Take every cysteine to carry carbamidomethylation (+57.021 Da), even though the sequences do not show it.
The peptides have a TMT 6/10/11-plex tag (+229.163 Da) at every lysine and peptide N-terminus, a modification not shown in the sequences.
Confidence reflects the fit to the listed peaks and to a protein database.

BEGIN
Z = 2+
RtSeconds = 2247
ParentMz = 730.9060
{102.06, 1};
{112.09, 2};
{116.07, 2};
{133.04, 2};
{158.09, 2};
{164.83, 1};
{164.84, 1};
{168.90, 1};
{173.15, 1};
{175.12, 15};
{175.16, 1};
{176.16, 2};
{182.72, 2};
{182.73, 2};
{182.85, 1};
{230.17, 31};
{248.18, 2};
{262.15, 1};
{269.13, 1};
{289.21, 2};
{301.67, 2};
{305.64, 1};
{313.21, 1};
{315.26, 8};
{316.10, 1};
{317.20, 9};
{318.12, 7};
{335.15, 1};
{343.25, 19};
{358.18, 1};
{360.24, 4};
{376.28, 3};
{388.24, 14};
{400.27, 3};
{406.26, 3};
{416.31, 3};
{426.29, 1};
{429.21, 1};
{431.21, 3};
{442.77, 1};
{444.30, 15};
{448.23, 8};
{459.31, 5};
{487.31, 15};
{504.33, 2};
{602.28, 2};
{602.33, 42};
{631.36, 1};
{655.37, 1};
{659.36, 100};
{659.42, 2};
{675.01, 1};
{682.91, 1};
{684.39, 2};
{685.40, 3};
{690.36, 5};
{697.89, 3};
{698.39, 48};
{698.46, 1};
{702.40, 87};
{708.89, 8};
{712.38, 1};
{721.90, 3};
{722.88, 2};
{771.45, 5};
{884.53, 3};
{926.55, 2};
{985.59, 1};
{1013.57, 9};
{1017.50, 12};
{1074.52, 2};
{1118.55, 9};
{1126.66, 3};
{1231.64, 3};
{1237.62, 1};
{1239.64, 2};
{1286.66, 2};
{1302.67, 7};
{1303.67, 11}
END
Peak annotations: 102.06 -> Imm-E, 112.09 -> Imm-R-NH3, 133.04 -> Imm-C(cam), 158.09 -> y1-NH3, 175.12 -> y1, 230.17 -> tag ion, 315.26 -> a1, 318.12 -> y2-NH3, 335.15 -> y2, 343.25 -> b1, 416.31 -> a2, 426.29 -> b2-H2O, 431.21 -> y3-NH3, 444.30 -> b2, 448.23 -> y3, 690.36 -> y5, 721.90 -> p-H2O^2, 771.45 -> b5, 884.53 -> b6, 1013.57 -> b7, 1017.50 -> y8, 1118.55 -> y9, 1126.66 -> b8
Leading candidate: LTPTELEICR [99%]
Modified residues: only the fixed ones; Mass error: +4.6 ppm; Bonds covered: 7 of 9; Observed mass: 1459.797 Da; Order not fixed by the main ion series: P3-E5

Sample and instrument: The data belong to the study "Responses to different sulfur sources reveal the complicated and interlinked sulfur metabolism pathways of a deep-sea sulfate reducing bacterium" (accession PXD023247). Origin (species): Oceanidesulfovibrio marinus. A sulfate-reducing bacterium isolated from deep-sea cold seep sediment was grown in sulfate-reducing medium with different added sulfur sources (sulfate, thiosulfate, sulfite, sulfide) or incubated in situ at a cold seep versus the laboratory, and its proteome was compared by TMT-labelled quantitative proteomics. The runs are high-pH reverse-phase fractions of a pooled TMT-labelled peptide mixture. Recorded for this sample: run type: fraction series; strain: CS1; material: cells. Proteins were cut into peptides with trypsin. Measured on Q Exactive Plus (HCD).